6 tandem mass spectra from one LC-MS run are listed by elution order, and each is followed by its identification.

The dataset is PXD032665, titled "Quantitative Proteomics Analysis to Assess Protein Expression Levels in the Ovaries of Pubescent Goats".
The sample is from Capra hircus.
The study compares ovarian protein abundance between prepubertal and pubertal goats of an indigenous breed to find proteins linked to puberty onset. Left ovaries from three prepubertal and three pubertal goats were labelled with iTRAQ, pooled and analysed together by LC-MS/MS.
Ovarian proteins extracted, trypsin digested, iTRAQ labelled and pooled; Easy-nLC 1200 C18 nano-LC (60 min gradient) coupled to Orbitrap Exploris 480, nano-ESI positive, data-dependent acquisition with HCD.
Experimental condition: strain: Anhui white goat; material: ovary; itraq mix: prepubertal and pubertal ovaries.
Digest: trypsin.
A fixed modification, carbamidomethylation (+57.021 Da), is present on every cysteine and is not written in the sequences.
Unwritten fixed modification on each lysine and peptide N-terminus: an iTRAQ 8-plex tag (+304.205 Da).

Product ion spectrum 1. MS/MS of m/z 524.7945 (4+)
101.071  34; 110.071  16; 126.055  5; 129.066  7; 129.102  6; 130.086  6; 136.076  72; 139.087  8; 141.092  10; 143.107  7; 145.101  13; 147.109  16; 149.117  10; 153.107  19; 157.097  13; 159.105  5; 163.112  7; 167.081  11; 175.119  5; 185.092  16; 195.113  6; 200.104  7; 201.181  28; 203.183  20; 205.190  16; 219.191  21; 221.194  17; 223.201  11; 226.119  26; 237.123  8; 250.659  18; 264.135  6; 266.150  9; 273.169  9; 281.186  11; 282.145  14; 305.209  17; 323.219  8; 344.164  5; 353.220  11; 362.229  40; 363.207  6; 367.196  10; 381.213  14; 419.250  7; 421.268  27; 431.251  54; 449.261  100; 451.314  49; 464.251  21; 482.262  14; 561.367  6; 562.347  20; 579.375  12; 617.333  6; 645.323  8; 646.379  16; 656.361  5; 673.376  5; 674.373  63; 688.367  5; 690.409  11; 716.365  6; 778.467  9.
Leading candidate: GSPQPPSVTYAQQK
Est. probability: 0.90
Elemental formula: C79[13C]14H150N24[15N]2O28; Mass error: -1.6 ppm; Explained intensity: 60%; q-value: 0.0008
Interpreted peaks: immonium Q at 101.071, immonium Y at 136.076, internal SP-CO at 157.097, internal SP-H2O at 167.081, internal SP at 185.092, internal PP at 195.113, internal PQ at 226.119, internal PPS at 282.145, whole tag at 305.209, b1 at 362.229, internal PPSV at 381.213, a2 at 421.268, b2-H2O at 431.251, b2 at 449.261, y1 at 451.314, y2-NH3 at 562.347, y2 at 579.375, internal PPSVTY at 645.323, a4 at 646.379, b4-H2O at 656.361, b4 at 674.373, y3-NH3 at 690.409, y4 at 778.467

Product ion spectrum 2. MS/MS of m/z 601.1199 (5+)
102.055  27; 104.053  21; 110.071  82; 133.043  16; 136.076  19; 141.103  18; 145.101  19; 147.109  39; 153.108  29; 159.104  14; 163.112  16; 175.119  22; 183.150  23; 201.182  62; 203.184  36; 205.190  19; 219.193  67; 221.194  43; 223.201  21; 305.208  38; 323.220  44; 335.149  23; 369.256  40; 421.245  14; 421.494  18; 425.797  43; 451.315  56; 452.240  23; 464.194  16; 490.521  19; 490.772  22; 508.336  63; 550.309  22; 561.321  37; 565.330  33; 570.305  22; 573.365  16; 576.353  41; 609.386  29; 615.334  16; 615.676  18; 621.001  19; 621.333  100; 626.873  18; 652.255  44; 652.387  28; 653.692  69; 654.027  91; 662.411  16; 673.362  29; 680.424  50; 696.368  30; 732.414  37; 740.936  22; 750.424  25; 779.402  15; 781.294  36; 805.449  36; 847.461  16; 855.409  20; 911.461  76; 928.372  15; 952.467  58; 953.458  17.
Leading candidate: KIWDTVEEHDVGCTAGSGK
Est. probability: 0.99
Elemental formula: C109[13C]21H209N34[15N]3O41S; Mass error: -3.7 ppm; Explained intensity: 32%; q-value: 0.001
Interpreted peaks: immonium E at 102.055, immonium H at 110.071, immonium C(cam) at 133.043, whole tag at 305.208, b1 2+ at 369.256, b2 2+ at 425.797, y1 at 451.315, y2 at 508.336, b4 2+ at 576.353, b10 3+ at 621.333, b5 2+ at 626.873, y4 at 652.387, b12 3+ at 673.362, b7-NH3 2+ at 732.414, b7 2+ at 740.936, b8 2+ at 805.449
Looks chimeric with: M[Oxidation]IMTNPIATGK/3 at m/z 601.01, with b2 at 565.330, y3 at 609.386, y4 at 680.424, b3 at 696.368, b5 at 911.461

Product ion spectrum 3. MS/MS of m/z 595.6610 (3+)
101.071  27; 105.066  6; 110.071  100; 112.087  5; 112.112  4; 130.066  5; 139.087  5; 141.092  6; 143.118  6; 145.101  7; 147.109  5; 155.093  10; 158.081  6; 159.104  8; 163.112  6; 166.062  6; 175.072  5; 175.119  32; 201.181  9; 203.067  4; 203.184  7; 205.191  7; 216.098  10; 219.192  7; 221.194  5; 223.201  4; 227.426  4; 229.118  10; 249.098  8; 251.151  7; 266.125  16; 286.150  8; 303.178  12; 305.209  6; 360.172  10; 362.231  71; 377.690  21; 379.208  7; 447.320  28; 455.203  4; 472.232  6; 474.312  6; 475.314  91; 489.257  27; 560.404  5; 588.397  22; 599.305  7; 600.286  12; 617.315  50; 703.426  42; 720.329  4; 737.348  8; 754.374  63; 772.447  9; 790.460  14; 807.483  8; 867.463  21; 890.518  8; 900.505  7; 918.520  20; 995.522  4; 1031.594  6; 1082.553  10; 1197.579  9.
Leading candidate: GIIDSQIHQWQR
Est. probability: 0.99
Elemental formula: C72[13C]7H125N24[15N]O22; Mass error: -1.4 ppm; Explained intensity: 81%; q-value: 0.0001
Interpreted peaks: immonium Q at 101.071, immonium H at 110.071, immonium R-NH3 at 112.087, internal DS-CO at 175.072, y1 at 175.119, internal DS at 203.067, internal SQ at 216.098, internal ID at 229.118, internal IH at 251.151, internal HQ at 266.125, y2-NH3 at 286.150, y2 at 303.178, b1 at 362.231, y5 2+ at 377.690, internal QIH at 379.208, a2 at 447.320, y3-NH3 at 472.232, b2 at 475.314, y3 at 489.257, a3 at 560.404, b3 at 588.397, y4-H2O at 599.305, y4-NH3 at 600.286, y4 at 617.315, b4 at 703.426, y5-NH3 at 737.348, y5 at 754.374, b5-H2O at 772.447, b5 at 790.460, y6 at 867.463, b6-H2O at 900.505, b6 at 918.520, y7 at 995.522, b7 at 1031.594, y8 at 1082.553, y9 at 1197.579

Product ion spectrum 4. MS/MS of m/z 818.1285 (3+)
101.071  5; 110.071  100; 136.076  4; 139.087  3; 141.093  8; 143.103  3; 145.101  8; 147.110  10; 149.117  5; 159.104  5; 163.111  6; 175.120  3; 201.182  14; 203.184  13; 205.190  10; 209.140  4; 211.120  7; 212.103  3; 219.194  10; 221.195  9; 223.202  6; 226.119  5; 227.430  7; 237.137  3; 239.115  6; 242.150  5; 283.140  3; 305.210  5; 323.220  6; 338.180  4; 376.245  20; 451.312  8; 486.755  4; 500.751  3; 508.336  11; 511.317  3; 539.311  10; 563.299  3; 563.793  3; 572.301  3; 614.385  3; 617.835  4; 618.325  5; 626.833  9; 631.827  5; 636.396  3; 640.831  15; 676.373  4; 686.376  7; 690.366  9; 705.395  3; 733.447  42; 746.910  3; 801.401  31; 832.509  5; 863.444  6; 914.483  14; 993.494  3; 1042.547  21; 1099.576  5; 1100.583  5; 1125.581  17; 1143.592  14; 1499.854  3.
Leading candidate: AYFDLQTHVIQVPQGK
Est. probability: 0.99
Elemental formula: C99[13C]14H178N28[15N]2O30; Mass error: -4.0 ppm; Explained intensity: 65%; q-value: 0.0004
Interpreted peaks: immonium Q at 101.071, immonium H at 110.071, immonium Y at 136.076, internal TH-CO at 211.120, internal PQ at 226.119, internal TH at 239.115, internal LQ at 242.150, internal PQG at 283.140, whole tag at 305.210, internal THV at 338.180, b1 at 376.245, y1 at 451.312, y2 at 508.336, a2 at 511.317, b2 at 539.311, b8-H2O 2+ at 631.827, y3 at 636.396, b8 2+ at 640.831, b3 at 686.376, b9 2+ at 690.366, y4 at 733.447, b10 2+ at 746.910, b4 at 801.401, y5 at 832.509, b5 at 914.483, b6 at 1042.547, b7-H2O at 1125.581, b7 at 1143.592

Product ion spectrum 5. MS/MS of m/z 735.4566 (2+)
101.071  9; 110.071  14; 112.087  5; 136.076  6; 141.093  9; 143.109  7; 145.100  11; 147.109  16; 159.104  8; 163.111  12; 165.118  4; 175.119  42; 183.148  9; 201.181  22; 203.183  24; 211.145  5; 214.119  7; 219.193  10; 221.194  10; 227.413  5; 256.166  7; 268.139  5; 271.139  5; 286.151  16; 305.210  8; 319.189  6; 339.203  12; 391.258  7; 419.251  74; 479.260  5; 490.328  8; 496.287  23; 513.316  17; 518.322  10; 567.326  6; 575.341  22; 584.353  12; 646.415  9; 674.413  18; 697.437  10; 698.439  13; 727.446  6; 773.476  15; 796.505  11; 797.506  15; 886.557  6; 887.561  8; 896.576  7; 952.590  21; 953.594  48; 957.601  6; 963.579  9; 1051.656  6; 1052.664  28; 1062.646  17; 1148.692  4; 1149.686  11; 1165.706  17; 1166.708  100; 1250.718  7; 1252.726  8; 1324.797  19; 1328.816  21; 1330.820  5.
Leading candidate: NVGVVLAPLQR
Est. probability: 0.99
Elemental formula: C59[13C]7H116N19[15N]O17; Mass error: -3.1 ppm; Explained intensity: 41%; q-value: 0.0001
Interpreted peaks: immonium Q at 101.071, immonium R-NH3 at 112.087, y1 at 175.119, internal VGV at 256.166, y2-NH3 at 286.151, whole tag at 305.210, internal PLQ at 339.203, a1 at 391.258, b1 at 419.251, a2 at 490.328, y4-NH3 at 496.287, y4 at 513.316, b2 at 518.322, y5-NH3 at 567.326, b3 at 575.341, y5 at 584.353, a4 at 646.415, b4 at 674.413, y6 at 697.437, b5 at 773.476, y7 at 796.505, b6 at 886.557, y9 at 952.590, b7 at 957.601, y10 at 1051.656

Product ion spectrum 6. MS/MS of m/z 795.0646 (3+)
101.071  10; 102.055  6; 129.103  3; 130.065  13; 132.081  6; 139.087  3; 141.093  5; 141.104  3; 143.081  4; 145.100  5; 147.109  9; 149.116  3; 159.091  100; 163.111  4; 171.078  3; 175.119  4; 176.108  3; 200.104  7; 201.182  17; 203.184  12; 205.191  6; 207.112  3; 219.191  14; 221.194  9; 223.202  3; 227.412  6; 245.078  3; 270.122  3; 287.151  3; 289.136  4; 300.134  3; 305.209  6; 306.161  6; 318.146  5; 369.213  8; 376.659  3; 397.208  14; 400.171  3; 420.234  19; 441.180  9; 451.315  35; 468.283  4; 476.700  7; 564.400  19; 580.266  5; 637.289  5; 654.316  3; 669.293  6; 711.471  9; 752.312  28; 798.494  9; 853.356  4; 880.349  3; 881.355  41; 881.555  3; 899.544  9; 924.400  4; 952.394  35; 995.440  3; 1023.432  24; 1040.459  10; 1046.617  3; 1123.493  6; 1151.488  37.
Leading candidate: DCGDEAAQWFTSFLK
Est. probability: 0.99
Elemental formula: C93[13C]14H159N25[15N]2O32S; Mass error: -2.3 ppm; Explained intensity: 65%; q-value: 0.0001
Interpreted peaks: immonium Q at 101.071, immonium E at 102.055, internal AA at 143.081, immonium W at 159.091, internal AQ at 200.104, internal DE at 245.078, whole tag at 305.209, b1 at 420.234, y1 at 451.315, y2 at 564.400, b2 at 580.266, b3 at 637.289, y3 at 711.471, b4 at 752.312, y4 at 798.494, a5 at 853.356, b5 at 881.355, y5 at 899.544, a6 at 924.400, b6 at 952.394, a7 at 995.440, b7 at 1023.432, y6 at 1046.617, a8 at 1123.493, b8 at 1151.488